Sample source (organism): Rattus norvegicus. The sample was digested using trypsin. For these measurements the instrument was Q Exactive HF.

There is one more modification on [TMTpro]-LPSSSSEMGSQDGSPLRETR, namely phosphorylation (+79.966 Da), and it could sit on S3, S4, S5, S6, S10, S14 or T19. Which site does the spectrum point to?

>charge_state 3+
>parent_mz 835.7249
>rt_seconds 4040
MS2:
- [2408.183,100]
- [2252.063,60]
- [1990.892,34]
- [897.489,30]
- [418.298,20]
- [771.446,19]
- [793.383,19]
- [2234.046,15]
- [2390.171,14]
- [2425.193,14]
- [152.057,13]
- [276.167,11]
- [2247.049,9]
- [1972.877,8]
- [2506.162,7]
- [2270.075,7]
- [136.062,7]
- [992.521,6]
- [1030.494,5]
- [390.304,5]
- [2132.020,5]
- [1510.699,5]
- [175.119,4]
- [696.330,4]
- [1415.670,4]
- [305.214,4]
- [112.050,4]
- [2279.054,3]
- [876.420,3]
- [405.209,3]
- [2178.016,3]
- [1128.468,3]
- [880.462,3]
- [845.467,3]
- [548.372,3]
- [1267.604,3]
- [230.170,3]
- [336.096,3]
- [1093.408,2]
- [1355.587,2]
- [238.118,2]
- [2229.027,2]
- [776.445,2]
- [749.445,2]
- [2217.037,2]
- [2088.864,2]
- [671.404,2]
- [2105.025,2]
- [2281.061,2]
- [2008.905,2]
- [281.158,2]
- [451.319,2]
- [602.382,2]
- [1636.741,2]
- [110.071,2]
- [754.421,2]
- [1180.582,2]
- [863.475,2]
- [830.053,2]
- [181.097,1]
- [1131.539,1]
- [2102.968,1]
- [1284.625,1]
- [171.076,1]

The ion evidence from b10 at 1267.604 and b12 at 1510.699 matches a modified S14 and not a modification on S10. Compatible with y2 at 276.167, y3 at 405.209 and y6 at 771.446: S14. Not compatible: T19. S14, not S6, is consistent with b7 at 992.521, b10 at 1267.604 and b12 at 1510.699. The modification resides on S14; written in full, [TMTpro]-LPSSSSEMGSQDGS[Phospho]PLRETR.

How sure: almost certain
Fragment ions: 175.119 y1, 276.167 y2, 281.158 y4^2, 305.214 intact tag, 390.304 a1, 405.209 y3, 418.298 b1, 602.382 b3, 671.404 b4-18, 754.421 y6-17, 771.446 y6, 776.445 b5, 830.053 precursor-17^3, 845.467 b6-18, 863.475 b6, 897.489 y8-98, 992.521 b7, 1180.582 b9, 1267.604 b10, 1284.625 y12-98, 1415.670 y13-98, 1510.699 b12, 1636.741 b14-98, 2132.020 b18-98